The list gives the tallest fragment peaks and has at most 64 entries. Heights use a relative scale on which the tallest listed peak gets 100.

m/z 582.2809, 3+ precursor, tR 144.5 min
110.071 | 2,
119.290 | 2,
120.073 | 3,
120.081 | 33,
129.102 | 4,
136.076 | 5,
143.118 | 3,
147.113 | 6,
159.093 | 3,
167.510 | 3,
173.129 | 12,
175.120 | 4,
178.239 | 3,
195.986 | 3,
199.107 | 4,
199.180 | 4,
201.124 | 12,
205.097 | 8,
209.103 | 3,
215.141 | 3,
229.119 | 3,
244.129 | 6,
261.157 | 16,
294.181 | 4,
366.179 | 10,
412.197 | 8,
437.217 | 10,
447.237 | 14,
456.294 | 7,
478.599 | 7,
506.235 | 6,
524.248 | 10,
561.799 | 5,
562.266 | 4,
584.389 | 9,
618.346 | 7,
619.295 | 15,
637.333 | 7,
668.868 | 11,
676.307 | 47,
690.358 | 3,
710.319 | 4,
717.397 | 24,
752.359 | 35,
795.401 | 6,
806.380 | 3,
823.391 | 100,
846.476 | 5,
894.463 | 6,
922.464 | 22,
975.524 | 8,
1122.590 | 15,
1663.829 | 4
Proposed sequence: DLHASLDAVFGGN(deam)WNK (prob. 99%)
Formula: C78H113N21O25 | Calculated monoisotopic mass: 1743.8216 Da | Matched intensity: 66% | Neutral mass: 1743.821 Da
Ions assigned:
110.07 → imm(H)
120.08 → imm(F)
129.10 → y1-H2O
147.11 → y1
159.09 → imm(W)
201.12 → a2
205.10 → int(FG)
209.10 → int(HA)
229.12 → b2
244.13 → y2-NH3
261.16 → y2
366.18 → b3
412.20 → b8(2+)
437.22 → b4
447.24 → y3
506.24 → b5-H2O
524.25 → b5
562.27 → y4
637.33 → b6
676.31 → y6
752.36 → b7
795.40 → a8
823.39 → b8
922.46 → b9

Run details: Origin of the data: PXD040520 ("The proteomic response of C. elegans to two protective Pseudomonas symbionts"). Material from Caenorhabditis elegans was analysed. Experimental condition: material: whole body; genotype: wild type; treatment: Pseudomonas lurida MYb11; time: 12 h post L4 (young adult); medium: peptone-free medium plates. The peptides result from digestion with trypsin. Instrument and fragmentation method: Orbitrap Fusion Lumos, HCD.